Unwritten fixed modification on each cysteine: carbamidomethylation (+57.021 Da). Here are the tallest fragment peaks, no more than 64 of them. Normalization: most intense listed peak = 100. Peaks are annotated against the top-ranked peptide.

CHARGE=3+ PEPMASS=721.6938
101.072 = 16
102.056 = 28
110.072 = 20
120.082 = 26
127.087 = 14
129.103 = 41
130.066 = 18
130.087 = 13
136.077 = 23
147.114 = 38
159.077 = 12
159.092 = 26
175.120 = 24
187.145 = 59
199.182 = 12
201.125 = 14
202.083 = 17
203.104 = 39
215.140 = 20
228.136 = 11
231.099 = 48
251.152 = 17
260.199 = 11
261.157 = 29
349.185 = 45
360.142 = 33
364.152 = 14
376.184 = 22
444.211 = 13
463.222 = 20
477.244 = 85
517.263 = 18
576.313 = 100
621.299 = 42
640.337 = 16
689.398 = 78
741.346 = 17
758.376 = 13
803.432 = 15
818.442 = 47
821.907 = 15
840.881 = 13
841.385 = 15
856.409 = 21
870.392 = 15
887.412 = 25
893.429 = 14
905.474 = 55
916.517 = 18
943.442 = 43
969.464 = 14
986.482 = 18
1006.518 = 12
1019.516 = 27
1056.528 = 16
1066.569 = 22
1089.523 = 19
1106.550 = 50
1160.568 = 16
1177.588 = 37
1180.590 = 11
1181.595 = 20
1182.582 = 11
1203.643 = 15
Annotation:
- immonium Q, 101.07
- immonium E, 102.06
- int AS, 159.08
- y1, 175.12
- int SN, 202.08
- a2, 203.10
- int LN, 228.14
- b2, 231.10
- y3, 349.19
- b3, 360.14
- b7²⁺, 444.21
- y4, 477.24
- y5, 576.31
- y6, 689.40
- b6-NH3, 741.35
- b6, 758.38
- y7, 818.44
- b7-NH3, 870.39
- b7, 887.41
- y8, 905.47
- b8-NH3, 969.46
- b8, 986.48
- y9, 1019.52
- y10-NH3, 1089.52
- y10, 1106.55
- y11-NH3, 1160.57
- y11, 1177.59
Assignment: TEELNK(carb)EVASNSELVQSSR
Match probability: 85%
Competing matches: (carb)-TEELNKEVASNSELVQSSR, probability 10%
The doubt is over which residue is modified.
Mods: carbamylation on K6
Theoretical neutral mass: 2162.0451 Da
Error: +6.7 ppm
Intensity explained: 54%
Bonds covered: 14 of 18
From protein: Keratin, type I cytoskeletal 16 (KRT16, P08779)
Location: 312-330
Organism: Homo sapiens

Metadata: Taxonomy: Homo sapiens. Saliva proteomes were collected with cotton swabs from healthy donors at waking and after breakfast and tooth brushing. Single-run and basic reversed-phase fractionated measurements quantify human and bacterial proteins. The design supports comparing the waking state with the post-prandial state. Conditions of this sample: material: saliva; clinical group: healthy. Cleaved with trypsin. For these spectra the fragmentation method was HCD.